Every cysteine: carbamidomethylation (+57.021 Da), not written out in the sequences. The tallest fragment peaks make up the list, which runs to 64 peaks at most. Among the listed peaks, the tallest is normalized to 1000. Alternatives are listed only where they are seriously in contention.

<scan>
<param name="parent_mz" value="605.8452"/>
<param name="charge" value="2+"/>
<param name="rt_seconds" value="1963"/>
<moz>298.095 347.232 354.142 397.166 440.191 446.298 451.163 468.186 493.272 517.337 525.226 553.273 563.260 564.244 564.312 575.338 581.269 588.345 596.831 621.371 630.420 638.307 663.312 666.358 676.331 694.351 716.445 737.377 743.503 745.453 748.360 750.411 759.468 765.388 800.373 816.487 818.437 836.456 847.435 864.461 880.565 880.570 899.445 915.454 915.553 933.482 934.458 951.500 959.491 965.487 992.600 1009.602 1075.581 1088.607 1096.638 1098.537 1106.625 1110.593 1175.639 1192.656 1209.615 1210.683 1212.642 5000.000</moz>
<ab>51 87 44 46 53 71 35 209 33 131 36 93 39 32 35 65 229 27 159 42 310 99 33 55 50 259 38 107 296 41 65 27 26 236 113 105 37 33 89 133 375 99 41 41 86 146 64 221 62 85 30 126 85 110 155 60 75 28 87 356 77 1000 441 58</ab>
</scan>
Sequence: NSEHLIAVSLK
How sure: very high, 99%
Modified residues: none; Formula: C53H91N15O17; Error: +3.4 ppm; Intensity explained: 62%; Cleavages seen: 9 of 10; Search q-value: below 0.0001; Observed mass: 1209.676 Da; Residues the ladder does not order: L10-K11
Identified fragments: y3 at 347.232, int(SEH) at 354.142, a4 at 440.191, y4 at 446.298, b4-NH3 at 451.163, b4 at 468.186, y5 at 517.337, a5 at 553.273, b5-H2O at 563.260, b5-NH3 at 564.244, b5 at 581.269, precursor-H2O++ at 596.831, y6 at 630.420, a6 at 666.358, b6 at 694.351, y7 at 743.503, b7-NH3 at 748.360, b7 at 765.388, b8-NH3 at 847.435, b8 at 864.461, y8 at 880.565, b9-H2O at 933.482, b9-NH3 at 934.458, b9 at 951.500, y9 at 1009.602, y10 at 1096.638, precursor at 1210.683

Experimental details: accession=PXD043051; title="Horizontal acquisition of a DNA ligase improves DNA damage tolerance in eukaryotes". The analysed material came from Adineta vaga. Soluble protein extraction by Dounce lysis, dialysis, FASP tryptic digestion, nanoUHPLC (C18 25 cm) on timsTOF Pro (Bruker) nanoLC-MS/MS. Conditions of this sample: material: whole animal soluble protein extract. The protease used was trypsin. The instrument was timsTOF Pro.